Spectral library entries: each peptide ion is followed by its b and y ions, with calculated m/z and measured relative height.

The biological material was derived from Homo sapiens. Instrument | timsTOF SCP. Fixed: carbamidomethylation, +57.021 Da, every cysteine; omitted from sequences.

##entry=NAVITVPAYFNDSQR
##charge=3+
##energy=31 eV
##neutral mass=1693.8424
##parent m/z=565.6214
285.156 (999) (b3), 390.210 (497) (y3), 398.240 (272) (b4), 499.287 (422) (b5), 505.237 (636) (y4)
549.254 (566) (y9++), 598.356 (534) (b6), 598.788 (411) (y10++), 619.279 (742) (y5), 695.409 (657) (b7)
766.348 (833) (y6), 766.446 (385) (b8), 929.411 (443) (y7), 1000.448 (449) (y8), 1097.501 (224) (y9)
1297.617 (123) (y11)
END

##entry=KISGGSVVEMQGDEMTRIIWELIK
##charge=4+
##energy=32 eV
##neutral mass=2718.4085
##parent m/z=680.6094
429.240 (826) (b9++), 530.293 (626) (b6), 629.362 (427) (b7), 688.403 (157) (y5), 728.430 (697) (b8)
802.429 (254) (y13++), 857.473 (49) (b9), 866.459 (999) (y14++), 996.500 (594) (y16++), 1174.075 (373) (b21++)
END

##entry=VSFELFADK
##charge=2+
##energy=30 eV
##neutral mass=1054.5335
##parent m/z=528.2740
262.140 (300) (y2), 333.177 (546) (y3), 334.176 (421) (b3), 463.219 (332) (b4), 480.245 (675) (y4)
593.329 (390) (y5), 722.372 (562) (y6), 723.371 (484) (b6), 869.440 (488) (y7), 956.472 (999) (y8)
END

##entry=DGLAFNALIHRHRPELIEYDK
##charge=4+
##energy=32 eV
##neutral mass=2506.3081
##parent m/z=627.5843
262.140 (403) (y2), 286.140 (548) (b3), 357.177 (391) (b4), 425.203 (608) (y3), 503.758 (999) (y8++)
673.360 (572) (b12++), 780.414 (403) (y6)
END

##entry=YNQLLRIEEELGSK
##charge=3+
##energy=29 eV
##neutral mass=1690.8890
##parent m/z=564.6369
278.114 (999) (b2), 291.166 (283) (y3), 404.250 (342) (y4), 406.172 (189) (b3), 519.256 (481) (b4)
530.785 (468) (y9++), 533.293 (274) (y5), 587.327 (562) (y10++), 643.869 (594) (y11++), 662.336 (333) (y6)
707.899 (522) (y12++), 764.920 (378) (y13++), 788.441 (369) (b6), 791.378 (108) (y7)
END

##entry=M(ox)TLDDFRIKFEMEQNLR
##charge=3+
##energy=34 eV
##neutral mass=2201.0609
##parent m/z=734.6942
249.090 (403) (b2), 362.174 (749) (b3), 592.228 (459) (b5), 659.347 (572) (y5), 790.388 (644) (y6)
863.441 (902) (y13++), 920.954 (999) (y14++), 977.496 (459) (y15++), 1008.482 (628) (b8), 1066.499 (588) (y8)
1136.577 (725) (b9), 1194.594 (427) (y9)
END

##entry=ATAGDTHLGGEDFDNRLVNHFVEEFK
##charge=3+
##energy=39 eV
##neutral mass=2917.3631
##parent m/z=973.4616
294.181 (719) (y2), 301.151 (461) (b4), 552.266 (224) (y4), 651.335 (272) (y5), 654.284 (447) (b7)
766.404 (999) (y12++), 767.368 (349) (b8), 798.403 (580) (y6), 954.966 (866) (y15++), 1049.505 (342) (y8)
1076.508 (587) (y18++), 1133.050 (740) (y19++)
END

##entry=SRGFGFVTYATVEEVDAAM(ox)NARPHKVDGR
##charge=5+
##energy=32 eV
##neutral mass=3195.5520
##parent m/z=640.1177
232.140 (296) (y2), 347.167 (536) (y3), 426.722 (523) (b8++), 446.236 (403) (y4), 482.775 (712) (y8++)
505.252 (236) (b5), 508.253 (184) (b9++), 543.772 (291) (b10++), 574.331 (575) (y5), 575.315 (476) (y10++)
643.830 (407) (b12++), 648.833 (317) (y11++), 652.320 (999) (b6), 684.352 (334) (y12++), 719.870 (369) (y13++)
751.389 (309) (b7), 777.384 (519) (y14++), 808.442 (583) (y7), 826.918 (489) (y15++), 852.436 (189) (b8)
891.439 (266) (y16++), 915.439 (497) (b17++), 955.961 (304) (y17++), 1005.495 (47) (y18++), 1015.500 (214) (b9)
1086.537 (223) (b10), 1091.537 (429) (y20++), 1187.584 (356) (b11)
END

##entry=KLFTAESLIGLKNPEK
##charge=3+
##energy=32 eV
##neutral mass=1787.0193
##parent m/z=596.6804
308.177 (816) (y5++), 364.719 (771) (y6++), 373.208 (512) (y3), 389.211 (835) (b7++), 393.229 (999) (y7++)
449.771 (778) (y8++), 487.251 (164) (y4), 490.302 (126) (b4), 615.346 (259) (y5), 649.869 (424) (y12++)
690.382 (405) (b6), 700.393 (911) (y13++), 728.430 (619) (y6), 773.927 (594) (y14++), 777.414 (303) (b7)
785.452 (576) (y7), 830.469 (917) (y15++), 890.498 (632) (b8), 898.536 (531) (y8), 1227.694 (221) (y11)
END

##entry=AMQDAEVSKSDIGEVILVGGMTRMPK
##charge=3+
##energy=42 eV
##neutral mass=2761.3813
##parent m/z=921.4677
244.166 (467) (y2), 331.143 (577) (b3), 375.206 (318) (y3), 439.223 (412) (y8++), 446.170 (472) (b4)
517.208 (412) (b5), 545.299 (999) (y10++), 632.355 (401) (y5), 646.250 (49) (b6), 731.330 (511) (b14++)
745.319 (230) (b7), 780.864 (521) (b15++), 820.417 (609) (y7), 832.351 (351) (b8), 837.406 (577) (b16++)
877.438 (329) (y8), 976.507 (263) (y9), 1009.542 (412) (y19++), 1089.591 (362) (y10), 1123.598 (560) (y21++)
END

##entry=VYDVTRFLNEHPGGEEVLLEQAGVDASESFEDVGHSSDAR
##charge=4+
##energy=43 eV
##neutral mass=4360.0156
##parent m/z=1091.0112
414.702 (999) (y8++), 535.247 (685) (y5), 672.306 (671) (y6), 687.844 (63) (b11++), 729.327 (419) (y7)
797.342 (845) (y15++), 971.968 (517) (b17++), 1028.510 (726) (b18++)
END